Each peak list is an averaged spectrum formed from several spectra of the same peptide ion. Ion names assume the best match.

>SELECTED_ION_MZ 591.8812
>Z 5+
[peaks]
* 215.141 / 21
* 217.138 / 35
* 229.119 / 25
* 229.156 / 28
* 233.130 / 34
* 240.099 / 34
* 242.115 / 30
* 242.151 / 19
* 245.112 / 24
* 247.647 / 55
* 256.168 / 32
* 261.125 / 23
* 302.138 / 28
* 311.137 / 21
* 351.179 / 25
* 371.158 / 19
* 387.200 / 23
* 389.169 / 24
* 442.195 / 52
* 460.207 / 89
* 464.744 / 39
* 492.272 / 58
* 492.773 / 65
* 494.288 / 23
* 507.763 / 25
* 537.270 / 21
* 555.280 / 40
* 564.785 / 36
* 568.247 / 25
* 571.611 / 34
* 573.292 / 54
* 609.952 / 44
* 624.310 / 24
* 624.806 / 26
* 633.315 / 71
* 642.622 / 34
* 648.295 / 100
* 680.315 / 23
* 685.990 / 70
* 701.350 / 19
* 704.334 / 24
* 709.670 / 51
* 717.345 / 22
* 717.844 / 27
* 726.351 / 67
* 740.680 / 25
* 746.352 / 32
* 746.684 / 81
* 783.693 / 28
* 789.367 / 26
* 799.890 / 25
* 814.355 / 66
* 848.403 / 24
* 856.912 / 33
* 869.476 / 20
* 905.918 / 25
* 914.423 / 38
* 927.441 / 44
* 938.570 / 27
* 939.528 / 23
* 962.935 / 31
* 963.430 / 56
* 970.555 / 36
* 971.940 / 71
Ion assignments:
y3: 494.288
y3(2+): 247.647
y6(2+): 464.744
y8(2+): 564.785
y9(2+): 633.315
y10(2+): 726.351
y11(2+): 799.890
y12(2+): 856.912
y12(3+): 571.611
y13(3+): 609.952
y14(2+): 971.940
y14(3+): 648.295
y15(3+): 685.990
y16(3+): 709.670
b4: 389.169
b5: 460.207
b6: 573.292
b7: 701.350
b16(2+): 914.423
y9-H2O(2+): 624.310
y9-NH3(2+): 624.806
y10-H2O(2+): 717.345
y10-NH3(2+): 717.844
y12-NH3(2+): 848.403
y14-H2O(2+): 962.935
y14-NH3(2+): 963.430
b3-H2O: 242.115
b4-H2O: 371.158
b5-H2O: 442.195
b6-H2O: 555.280
b16-NH3(2+): 905.918
int(ID): 229.119
int(LQ): 242.151
Best match: TSAEALQQAIDDNFWHAEYRDYRR [almost certain, 99%]
PTMs: none
Calculated mass: 2954.3696 Da
Bonds covered: 15 of 23

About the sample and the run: Taxonomy: Escherichia coli. Fragmentation was carried out by HCD.